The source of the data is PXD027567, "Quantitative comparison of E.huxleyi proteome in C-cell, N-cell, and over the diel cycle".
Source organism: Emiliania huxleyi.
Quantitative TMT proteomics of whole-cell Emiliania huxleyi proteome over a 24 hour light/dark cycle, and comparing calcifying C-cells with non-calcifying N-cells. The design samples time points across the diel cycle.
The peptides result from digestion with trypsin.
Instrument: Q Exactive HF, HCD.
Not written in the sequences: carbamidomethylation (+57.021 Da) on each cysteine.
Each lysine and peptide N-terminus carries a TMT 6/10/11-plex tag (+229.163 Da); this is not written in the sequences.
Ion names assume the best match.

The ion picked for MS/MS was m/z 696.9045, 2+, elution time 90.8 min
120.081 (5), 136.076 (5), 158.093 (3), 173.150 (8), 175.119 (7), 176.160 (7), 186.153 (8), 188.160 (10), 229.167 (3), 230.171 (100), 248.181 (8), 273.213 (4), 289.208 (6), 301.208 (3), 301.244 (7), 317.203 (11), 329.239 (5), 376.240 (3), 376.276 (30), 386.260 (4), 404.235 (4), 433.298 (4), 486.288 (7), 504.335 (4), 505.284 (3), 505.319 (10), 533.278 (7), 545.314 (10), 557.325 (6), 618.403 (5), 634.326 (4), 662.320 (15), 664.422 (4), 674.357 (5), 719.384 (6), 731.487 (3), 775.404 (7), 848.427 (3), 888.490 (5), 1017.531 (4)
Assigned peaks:
mz,ion
230.171,intact tag
289.208,a1
317.203,b1
376.240,a2
376.276,y1
404.235,b2
486.288,y6-H2O^2
505.284,a3
505.319,y2
533.278,b3
618.403,y3
634.326,a4
662.320,b4
731.487,y4
775.404,b5
888.490,b6
1017.531,b7
Interpretation: SSEELLEK
Certainty: 0.99
Mods: only the fixed ones
Calculated monoisotopic mass: 1391.7914 Da
Mass error: +2.2 ppm